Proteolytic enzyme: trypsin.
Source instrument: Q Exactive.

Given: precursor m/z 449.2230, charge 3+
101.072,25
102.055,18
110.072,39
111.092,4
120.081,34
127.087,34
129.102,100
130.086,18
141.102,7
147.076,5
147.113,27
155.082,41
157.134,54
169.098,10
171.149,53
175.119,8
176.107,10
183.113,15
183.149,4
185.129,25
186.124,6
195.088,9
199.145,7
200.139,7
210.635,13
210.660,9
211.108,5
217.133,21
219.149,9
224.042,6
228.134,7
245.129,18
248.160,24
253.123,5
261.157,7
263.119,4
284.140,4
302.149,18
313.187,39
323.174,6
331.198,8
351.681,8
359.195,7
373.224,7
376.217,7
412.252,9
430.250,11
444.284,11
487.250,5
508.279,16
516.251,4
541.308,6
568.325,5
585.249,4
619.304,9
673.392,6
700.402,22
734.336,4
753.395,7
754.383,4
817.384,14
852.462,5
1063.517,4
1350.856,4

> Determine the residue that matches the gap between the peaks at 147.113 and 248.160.
The gap amounts to 101.047; the matching residue is threonine (T) at residue mass 101.048.

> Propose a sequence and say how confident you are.
- ALQVEADNEQTK 0.99

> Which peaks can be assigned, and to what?
129.102 [y1-H2O], 157.134 [a2], 313.187 [b3], 147.113 [y1], 185.129 [b2], 101.072 [immonium Q], 248.160 [y2], 102.055 [immonium E], 130.086 [y1-NH3], 412.252 [b4], 619.304 [y5], 359.195 [y3-NH3], 376.217 [y3], 487.250 [y4-H2O], 734.336 [y6]

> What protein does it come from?
Protein GrpE (grpE, P15874), residues 99 to 110.

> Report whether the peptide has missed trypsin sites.
There are none.